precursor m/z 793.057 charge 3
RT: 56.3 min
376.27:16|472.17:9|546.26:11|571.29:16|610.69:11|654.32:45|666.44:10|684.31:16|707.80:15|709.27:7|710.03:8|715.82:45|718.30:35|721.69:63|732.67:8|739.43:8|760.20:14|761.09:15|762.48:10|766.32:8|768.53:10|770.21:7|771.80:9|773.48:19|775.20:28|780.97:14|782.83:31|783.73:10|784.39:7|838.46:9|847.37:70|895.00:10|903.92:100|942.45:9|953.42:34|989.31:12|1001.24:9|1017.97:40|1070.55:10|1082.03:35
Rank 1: TIQEVLEEQSEDEDREAK[TMT6plex]
Confidence: secure
Other possibilities: none found
Modifications: a TMT 6/10/11-plex tag on K18 | Calculated monoisotopic mass: 2376.1495 Da | Share of listed intensity explained: 71% | Protein: DNA ligase 1 (LIG1, P18858) | Location: 132-149 | Neutral mass: 2376.149 Da | Stretches of unproven order: T1-I2, D12-E13, D14-A17
Identified fragments: 376.27 is y1; 546.26 is y7(2+); 610.69 is y8(2+); 654.32 is y9(2+); 718.30 is y10(2+); 782.83 is y11(2+); 903.92 is y13(2+); 953.42 is y14(2+); 1017.97 is y15(2+); 1082.03 is y16(2+); 721.69 is y16(3+); 472.17 is b4; 571.29 is b5; 684.31 is b6; 942.45 is b8; 1070.55 is b9; 766.32 is b13(2+); 1001.24 is b17(2+); 709.27 is y10-H2O(2+); 838.46 is y12-H2O(2+); 895.00 is y13-H2O(2+); 666.44 is b6-H2O; 847.37 is y5 or y12(2+)

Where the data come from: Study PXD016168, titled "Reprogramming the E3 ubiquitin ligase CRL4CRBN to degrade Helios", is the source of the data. The sample material stems from Homo sapiens. Recorded for this sample: run type: fraction series; strain: Jurkat; material: cells; health: T-cell acute lymphoblastic leukemia cell line; time: 4 hours; tmt channels: vehicle (DMSO) x3, ALV1 1 µM, ALV2 1 µM; fraction: 1. The protease here was trypsin. The peptide ions were fragmented by CID; the mass spectrometer was Orbitrap Fusion Lumos. Expect fragment mass errors of up to 0.5 m/z.